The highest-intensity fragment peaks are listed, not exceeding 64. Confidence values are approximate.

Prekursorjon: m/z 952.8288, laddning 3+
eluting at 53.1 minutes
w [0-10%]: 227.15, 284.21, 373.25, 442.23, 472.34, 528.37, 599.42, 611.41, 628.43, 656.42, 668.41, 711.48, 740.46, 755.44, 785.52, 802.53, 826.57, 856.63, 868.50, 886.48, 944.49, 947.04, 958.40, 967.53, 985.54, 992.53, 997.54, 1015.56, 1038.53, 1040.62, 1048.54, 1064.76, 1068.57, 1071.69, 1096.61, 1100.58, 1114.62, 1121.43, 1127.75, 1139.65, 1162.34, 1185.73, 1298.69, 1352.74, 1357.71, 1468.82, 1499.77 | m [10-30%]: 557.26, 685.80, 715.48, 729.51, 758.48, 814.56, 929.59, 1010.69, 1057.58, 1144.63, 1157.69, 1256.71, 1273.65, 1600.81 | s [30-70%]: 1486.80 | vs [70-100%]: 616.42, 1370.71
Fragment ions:
b3-H2O 284.21
b4 373.25
b5 472.34
y6-NH3 599.42
y6 616.42
y13++ 685.80
b7-H2O 711.48
y7 715.48
b7 729.51
y8 814.56
b8 826.57
y9 929.59
y18++ 967.53
b10-H2O 992.53
b10 1010.69
y10-NH3 1040.62
y10 1057.58
y20++ 1064.76
b20++ 1071.69
b11-H2O 1139.65
y11 1144.63
b11 1157.69
b12 1256.71
y12 1273.65
y13-H2O 1352.74
b13 1357.71
y13 1370.71
b14-H2O 1468.82
b14 1486.80
y14 1499.77
y15 1600.81
Shortlist:
1. STLAVKEPPSFVTEPESQDVVPGSTVR, 0.99
PTMs: none
Intensity explained: 71%
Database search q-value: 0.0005

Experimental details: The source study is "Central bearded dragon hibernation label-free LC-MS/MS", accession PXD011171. The sample was obtained from Pogona vitticeps. Digestion protease: trypsin. For these measurements the instrument was Orbitrap Fusion Lumos. MS2 resolution: low (0.5 m/z tolerance).